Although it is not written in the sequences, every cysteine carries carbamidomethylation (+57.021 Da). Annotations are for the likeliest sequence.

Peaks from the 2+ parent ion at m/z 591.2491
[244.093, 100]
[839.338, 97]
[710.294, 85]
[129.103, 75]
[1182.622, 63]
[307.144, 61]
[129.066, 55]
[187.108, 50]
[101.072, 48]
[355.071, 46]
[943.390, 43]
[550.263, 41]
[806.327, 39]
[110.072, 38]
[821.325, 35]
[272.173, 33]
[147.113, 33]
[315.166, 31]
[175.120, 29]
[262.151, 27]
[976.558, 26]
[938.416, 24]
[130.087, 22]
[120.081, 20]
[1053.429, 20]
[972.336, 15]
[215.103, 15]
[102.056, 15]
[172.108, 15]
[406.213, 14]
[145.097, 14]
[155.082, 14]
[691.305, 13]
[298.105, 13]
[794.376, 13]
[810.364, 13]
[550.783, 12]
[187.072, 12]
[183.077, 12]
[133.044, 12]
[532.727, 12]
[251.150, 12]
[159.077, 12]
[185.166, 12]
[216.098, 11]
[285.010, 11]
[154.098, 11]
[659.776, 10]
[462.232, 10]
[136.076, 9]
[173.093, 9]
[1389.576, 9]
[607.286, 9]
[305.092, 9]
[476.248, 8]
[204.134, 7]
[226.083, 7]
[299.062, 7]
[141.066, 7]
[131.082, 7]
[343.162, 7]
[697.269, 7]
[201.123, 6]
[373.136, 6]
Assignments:
  147.113 y1
  307.144 y2
  406.213 y3
  550.263 y5
  710.294 y6
  839.338 y7
  938.416 y8
  1053.429 y9
  129.066 b2
  244.093 b3
  343.162 b4
  129.103 y1-18
  130.087 y1-17
  821.325 y7-18
  226.083 b3-18
  101.072 a2
  216.098 a3
  315.166 a4
  159.077 internal AD-28
  187.072 internal AD
  187.108 internal SV
  215.103 internal DV
  305.092 internal CGS
  102.056 immonium E
  133.044 immonium C(cam)
Match: GADVECGSVCK, almost certain, 99%
Mods: only the fixed ones
Formula: C45H76N14O19S2
Share of listed intensity explained: 57%
Bonds covered: 8 of 10
From protein: Plasma membrane ATPase (Tb10.389.1170, Q388Z2)
Location: 898-908
Observed mass: 1180.484 Da
Order not fixed by the main ion series: G1-A2, G7-S8

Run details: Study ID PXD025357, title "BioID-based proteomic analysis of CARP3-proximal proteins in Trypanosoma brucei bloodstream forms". Sample species: Trypanosoma brucei. Experimental condition: material: cells; time: bloodstream form. Proteolysis was carried out with trypsin. Measurements were performed with Q Exactive as the instrument. Processing: isotope clusters collapsed and converted to charge 1; other peaks left as measured.